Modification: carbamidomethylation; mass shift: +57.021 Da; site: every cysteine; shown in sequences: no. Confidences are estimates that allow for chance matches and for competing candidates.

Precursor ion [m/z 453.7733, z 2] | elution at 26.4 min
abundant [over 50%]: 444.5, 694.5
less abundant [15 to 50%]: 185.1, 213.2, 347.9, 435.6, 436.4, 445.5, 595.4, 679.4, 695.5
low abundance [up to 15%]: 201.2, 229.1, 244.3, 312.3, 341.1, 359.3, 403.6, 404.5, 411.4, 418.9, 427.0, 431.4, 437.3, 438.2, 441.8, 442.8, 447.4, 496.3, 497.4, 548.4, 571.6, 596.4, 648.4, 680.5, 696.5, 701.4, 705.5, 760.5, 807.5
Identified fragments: 359.3 is y3+ +PDK, 496.3 is y4+ +H, 595.4 is y5+ +V, 694.5 is y6+ +V, 347.9 is y6++, 807.5 is y7+ +L, 404.5 is y7++, 213.2 is b2+ +VL, 312.3 is b3+ +V, 411.4 is b4+ +V, 548.4 is b5+ +H, 760.5 is b7+ +PD, 244.3 is y2-H2O+, 185.1 is a2+, 444.5 is precursor-H2O++, 596.4 is y5+ isotope, 695.5 is y6+ isotope
Possible peptides:
#1 VLVVHPDK - 0.99
Elemental formula: C42H71N11O11 | Error: -1.5 ppm | Backbone bonds with an ion: 6 of 7 | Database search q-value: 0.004 | Measured neutral mass: 905.532 Da | Cleavage: one end was not made by the enzyme

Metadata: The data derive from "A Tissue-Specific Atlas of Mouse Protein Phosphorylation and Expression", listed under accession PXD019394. Origin (species): Mus musculus. Part of a tissue atlas of mouse protein expression and phosphorylation across nine tissues. These runs hold brain protein expression profiled by GeLC-MS, with 12 gel slices, and testis phosphoproteome profiled by SCX fractionation and IMAC enrichment, with 12 fractions each injected twice. The sample: run type: fraction series; material: brain; extract: whole proteome, in-gel tryptic digest; fraction: 5. Protein cleavage by trypsin. Mass spectrometer: LTQ Orbitrap. Fragmentation method: CID. Fragments were measured at unit resolution, so match them within 0.5 m/z.